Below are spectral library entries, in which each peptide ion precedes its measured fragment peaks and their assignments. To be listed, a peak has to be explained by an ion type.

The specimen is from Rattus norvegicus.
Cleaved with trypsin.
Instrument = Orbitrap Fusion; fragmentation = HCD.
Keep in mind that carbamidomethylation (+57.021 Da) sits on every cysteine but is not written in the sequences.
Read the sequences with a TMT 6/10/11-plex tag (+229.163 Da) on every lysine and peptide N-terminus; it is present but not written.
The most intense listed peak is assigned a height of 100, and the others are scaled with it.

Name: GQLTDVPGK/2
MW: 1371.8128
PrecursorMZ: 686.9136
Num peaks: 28
197.128 1 int. VP
230.170 39 intact tag
259.197 4 a1
287.192 13 b1
312.155 1 int. DVP
330.166 1 int. LTD
376.276 13 y1
387.256 15 a2
415.251 29 b2
433.297 6 y2
500.340 10 a3
512.340 1 y3-H2O
528.335 12 b3
530.350 74 y3
601.388 3 a4
611.373 1 b4-H2O
629.382 7 b4
629.419 22 y4
677.909 1 p-H2O++
678.402 1 p-NH3++
726.398 5 b5-H2O
727.383 4 b5-NH3
744.409 100 b5
815.483 7 a6
843.478 16 b6
845.493 5 y6
958.577 2 y7
997.551 1 b8
Probability correct: 99%

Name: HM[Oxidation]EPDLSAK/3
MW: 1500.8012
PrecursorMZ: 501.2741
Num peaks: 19
230.170 100 intact tag
257.636 10 b2++
322.158 8 b3++
339.234 8 a1
367.230 26 b1
370.684 3 b4++
376.276 63 y1
428.198 7 b5++
447.313 18 y2
450.267 8 b2-CH4SO
514.265 5 b2
534.345 26 y3
579.309 11 b3-CH4SO
615.313 3 a3
643.307 8 b3
647.429 7 y4
762.456 4 y5
791.389 6 b5-CH4SO
855.387 3 b5
Probability correct: 99%